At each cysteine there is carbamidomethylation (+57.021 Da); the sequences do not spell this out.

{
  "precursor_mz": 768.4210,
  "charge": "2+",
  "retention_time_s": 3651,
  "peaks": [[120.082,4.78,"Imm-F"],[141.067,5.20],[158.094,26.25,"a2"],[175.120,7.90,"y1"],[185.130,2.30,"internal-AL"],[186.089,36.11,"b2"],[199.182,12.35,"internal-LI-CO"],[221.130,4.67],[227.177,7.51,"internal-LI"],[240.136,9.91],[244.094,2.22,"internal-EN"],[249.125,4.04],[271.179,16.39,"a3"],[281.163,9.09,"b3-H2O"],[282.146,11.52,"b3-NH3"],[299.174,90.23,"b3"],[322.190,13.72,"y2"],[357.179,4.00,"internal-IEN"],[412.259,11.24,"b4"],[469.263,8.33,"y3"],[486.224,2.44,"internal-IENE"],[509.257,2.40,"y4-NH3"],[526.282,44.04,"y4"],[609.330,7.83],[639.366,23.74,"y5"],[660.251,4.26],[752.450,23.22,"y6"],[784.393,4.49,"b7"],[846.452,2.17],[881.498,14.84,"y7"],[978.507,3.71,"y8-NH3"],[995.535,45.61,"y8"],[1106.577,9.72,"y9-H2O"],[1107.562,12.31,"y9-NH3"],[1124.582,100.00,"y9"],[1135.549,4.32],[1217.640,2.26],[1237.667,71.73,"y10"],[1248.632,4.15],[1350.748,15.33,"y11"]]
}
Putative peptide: NALIENELLGFFR, probability 99%
Molecular formula: C71H110N18O20
Monoisotopic mass: 1534.8144 Da
Protein: Thyrotropin-releasing hormone-degrading ectoenzyme (TRHDE, Q9UKU6)
Location: 283-295
Species: Homo sapiens

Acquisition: The biological source of the sample is Homo sapiens. Fragmentation | HCD.